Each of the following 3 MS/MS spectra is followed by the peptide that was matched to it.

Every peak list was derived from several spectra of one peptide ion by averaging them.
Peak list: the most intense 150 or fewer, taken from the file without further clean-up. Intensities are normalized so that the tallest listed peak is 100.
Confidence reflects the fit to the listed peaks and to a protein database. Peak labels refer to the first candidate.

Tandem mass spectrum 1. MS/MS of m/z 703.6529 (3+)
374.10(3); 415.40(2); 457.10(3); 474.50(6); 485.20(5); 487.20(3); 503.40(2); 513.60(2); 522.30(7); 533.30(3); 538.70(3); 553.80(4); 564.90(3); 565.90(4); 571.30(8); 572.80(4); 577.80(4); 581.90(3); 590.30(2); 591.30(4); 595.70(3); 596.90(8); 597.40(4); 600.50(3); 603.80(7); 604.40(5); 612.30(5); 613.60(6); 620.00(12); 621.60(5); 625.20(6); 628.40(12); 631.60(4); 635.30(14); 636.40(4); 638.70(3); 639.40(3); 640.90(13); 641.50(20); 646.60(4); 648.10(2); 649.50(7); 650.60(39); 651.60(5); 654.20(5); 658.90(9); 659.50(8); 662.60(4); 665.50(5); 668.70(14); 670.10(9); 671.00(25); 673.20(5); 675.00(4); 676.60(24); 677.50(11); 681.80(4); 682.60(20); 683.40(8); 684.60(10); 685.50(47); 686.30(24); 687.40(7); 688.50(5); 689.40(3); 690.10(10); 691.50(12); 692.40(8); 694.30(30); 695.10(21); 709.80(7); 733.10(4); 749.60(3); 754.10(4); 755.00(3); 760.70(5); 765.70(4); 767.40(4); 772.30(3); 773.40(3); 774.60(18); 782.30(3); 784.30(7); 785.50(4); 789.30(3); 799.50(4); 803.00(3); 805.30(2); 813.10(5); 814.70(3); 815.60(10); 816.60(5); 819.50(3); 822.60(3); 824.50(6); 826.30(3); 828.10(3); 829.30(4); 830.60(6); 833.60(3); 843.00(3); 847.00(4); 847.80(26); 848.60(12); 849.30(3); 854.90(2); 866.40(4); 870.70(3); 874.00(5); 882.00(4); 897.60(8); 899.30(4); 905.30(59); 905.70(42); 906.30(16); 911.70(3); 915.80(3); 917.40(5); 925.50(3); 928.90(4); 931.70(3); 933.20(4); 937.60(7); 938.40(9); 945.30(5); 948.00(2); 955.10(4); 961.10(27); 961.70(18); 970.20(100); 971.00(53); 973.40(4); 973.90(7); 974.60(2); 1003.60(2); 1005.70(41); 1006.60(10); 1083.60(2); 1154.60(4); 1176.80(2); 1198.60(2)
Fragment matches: 485.20 is y4, 628.40 is y11^2, 671.00 is y17^3, 774.60 is y13^2, 905.30 is y15^2, 961.10 is y16-H2O^2, 970.20 is y16^2, 1005.70 is y17^2, 1154.60 is y10
Proposed peptide: VAEDM[Oxidation]EYTELLDQASHNK
Match confidence: 99%
Matched intensity: 23%; Bond coverage: 7 of 17; Species: Schizosaccharomyces pombe

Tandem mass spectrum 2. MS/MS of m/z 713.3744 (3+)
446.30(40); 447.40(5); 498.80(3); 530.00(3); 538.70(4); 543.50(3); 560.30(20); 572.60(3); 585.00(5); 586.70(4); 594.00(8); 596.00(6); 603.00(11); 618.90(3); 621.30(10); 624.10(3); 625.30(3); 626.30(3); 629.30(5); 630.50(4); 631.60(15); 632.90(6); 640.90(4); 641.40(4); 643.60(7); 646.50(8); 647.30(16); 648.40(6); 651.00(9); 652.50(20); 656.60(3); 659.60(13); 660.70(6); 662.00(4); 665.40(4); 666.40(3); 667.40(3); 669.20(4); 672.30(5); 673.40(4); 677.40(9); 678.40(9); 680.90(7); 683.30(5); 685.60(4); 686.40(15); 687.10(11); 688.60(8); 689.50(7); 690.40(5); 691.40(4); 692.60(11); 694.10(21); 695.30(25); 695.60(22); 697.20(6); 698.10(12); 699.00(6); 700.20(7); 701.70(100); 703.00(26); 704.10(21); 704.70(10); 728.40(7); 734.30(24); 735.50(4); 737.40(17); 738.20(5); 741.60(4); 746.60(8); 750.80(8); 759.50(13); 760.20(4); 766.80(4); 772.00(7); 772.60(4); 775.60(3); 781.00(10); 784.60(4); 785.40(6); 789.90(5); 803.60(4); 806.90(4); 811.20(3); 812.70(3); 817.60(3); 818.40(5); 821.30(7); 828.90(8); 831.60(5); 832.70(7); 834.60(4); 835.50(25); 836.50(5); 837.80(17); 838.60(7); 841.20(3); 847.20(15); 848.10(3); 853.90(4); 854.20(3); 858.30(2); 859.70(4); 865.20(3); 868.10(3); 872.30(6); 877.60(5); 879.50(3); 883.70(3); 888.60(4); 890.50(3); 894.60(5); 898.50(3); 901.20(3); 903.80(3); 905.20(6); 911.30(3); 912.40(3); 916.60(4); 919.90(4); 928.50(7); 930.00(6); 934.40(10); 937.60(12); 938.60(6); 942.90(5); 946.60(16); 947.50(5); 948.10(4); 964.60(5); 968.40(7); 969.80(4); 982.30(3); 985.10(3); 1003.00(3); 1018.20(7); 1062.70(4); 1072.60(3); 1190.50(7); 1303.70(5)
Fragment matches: 446.30 is y4, 447.40 is y4 iso1, 560.30 is y5, 594.00 is y11-H2O^2, 603.00 is y11^2, 621.30 is b6, 647.30 is y6, 648.40 is y6 iso1, 652.50 is b12^2, 659.60 is y12^2, 694.10 is b13-H2O^2, 703.00 is b13^2, 734.30 is y7, 737.40 is b14-H2O^2, 759.50 is y14^2, 781.00 is b15-H2O^2, 835.50 is y8, 836.50 is y8 iso1, 847.20 is b16^2, 934.40 is b9, 937.60 is y18-H2O^2, 946.60 is y18^2, 1062.70 is b10, 1303.70 is b12
Proposed peptide: VFSSSLSLLQQLTSSNPSSR
Match confidence: 99%
Matched intensity: 32%; Bond coverage: 10 of 19; Species: Schizosaccharomyces pombe

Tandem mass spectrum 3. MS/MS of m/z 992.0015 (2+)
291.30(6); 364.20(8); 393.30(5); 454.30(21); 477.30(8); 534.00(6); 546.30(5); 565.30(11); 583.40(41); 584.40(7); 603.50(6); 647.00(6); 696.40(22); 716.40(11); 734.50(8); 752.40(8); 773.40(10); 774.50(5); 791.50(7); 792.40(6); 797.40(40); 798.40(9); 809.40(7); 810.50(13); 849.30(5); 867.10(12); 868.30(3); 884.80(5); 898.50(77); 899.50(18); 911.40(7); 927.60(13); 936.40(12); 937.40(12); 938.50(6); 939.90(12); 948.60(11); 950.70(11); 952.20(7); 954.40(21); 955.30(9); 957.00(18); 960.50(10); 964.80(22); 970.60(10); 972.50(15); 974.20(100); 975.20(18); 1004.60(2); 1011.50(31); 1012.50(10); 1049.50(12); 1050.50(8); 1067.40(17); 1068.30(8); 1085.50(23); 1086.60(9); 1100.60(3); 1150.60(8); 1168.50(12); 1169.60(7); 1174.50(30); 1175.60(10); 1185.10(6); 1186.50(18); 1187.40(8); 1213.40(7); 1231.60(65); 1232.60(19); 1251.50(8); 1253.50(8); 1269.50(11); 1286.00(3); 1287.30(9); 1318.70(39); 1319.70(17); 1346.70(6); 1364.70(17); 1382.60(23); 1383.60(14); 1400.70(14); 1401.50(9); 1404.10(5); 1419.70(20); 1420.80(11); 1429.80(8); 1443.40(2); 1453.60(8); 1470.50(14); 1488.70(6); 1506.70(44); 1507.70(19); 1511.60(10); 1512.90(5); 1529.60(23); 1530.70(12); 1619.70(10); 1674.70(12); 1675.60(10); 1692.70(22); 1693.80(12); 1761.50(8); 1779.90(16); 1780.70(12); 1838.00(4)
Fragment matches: 291.30 is y3, 364.20 is b3, 454.30 is y4, 477.30 is b4, 546.30 is b5-H2O, 565.30 is y5-H2O, 583.40 is y5, 584.40 is y5 iso1, 696.40 is y6, 734.50 is b7-H2O, 752.40 is b7, 791.50 is b8-H2O, 797.40 is y7, 798.40 is y7 iso1, 809.40 is b8, 810.50 is y15^2, 867.10 is y16^2, 898.50 is y8, 899.50 is y8 iso1, 948.60 is y17^2, 954.40 is b9-H2O, 955.30 is b9-H2O iso1, 972.50 is b9, 1011.50 is y9, 1012.50 is y9 iso1, 1067.40 is b10-H2O, 1068.30 is b10-H2O iso1, 1085.50 is b10, 1086.60 is b10 iso1, 1168.50 is b11-H2O, 1169.60 is b11-H2O iso1, 1174.50 is y10, 1175.60 is y10 iso1, 1186.50 is b11, 1187.40 is b11 iso1, 1231.60 is y11, 1232.60 is y11 iso1, 1269.50 is b12-H2O, 1318.70 is y12, 1319.70 is y12 iso1, 1382.60 is b13-H2O, 1383.60 is b13-H2O iso1, 1400.70 is b13, 1401.50 is b13 iso1, 1419.70 is y13, 1420.80 is y13 iso1, 1488.70 is y14-H2O, 1506.70 is y14, 1507.70 is y14 iso1, 1511.60 is b14-H2O, 1529.60 is b14, 1530.70 is b14 iso1, 1619.70 is y15, 1674.70 is b15-H2O, 1675.60 is b15-H2O iso1, 1692.70 is b15, 1693.80 is b15 iso1, 1779.90 is b16
Proposed peptide: SYIISTSGYLTTIEYSGK
Match confidence: 99%
Matched intensity: 67%; Bond coverage: 16 of 17; Species: Schizosaccharomyces pombe

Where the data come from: The origin of the sample is Schizosaccharomyces pombe. Dissociation method: CID. Fragment m/z values are accurate only to about 0.5.